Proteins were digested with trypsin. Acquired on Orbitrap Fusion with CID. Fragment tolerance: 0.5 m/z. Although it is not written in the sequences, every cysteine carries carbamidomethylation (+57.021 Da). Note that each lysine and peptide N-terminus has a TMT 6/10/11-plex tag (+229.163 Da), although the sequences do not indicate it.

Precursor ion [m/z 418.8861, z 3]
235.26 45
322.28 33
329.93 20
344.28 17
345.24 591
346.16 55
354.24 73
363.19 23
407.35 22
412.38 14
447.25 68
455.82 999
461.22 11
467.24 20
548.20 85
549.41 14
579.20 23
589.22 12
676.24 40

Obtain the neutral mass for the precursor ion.
1253.636 Da; that is (m/z − 1.00728) times 3.

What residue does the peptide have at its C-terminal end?
Arginine, symbol R.

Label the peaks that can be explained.
548.20: y4; 676.24: y5; 407.35: y6 2+; 455.82: y7 2+; 579.20: b3; 354.24: b4 2+; 345.24: b1 or b4-H2O 2+

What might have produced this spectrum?
#1 DPHQPEFR (prob. 0.99)

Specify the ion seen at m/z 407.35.
That peak, m/z 407.35, is y6 2+: the last 6 residues (HQPEFR), charge 2+.

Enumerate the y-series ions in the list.
y4, y5, y6 and y7.

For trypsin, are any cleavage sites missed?
No, none.

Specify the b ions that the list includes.
b3 and b4.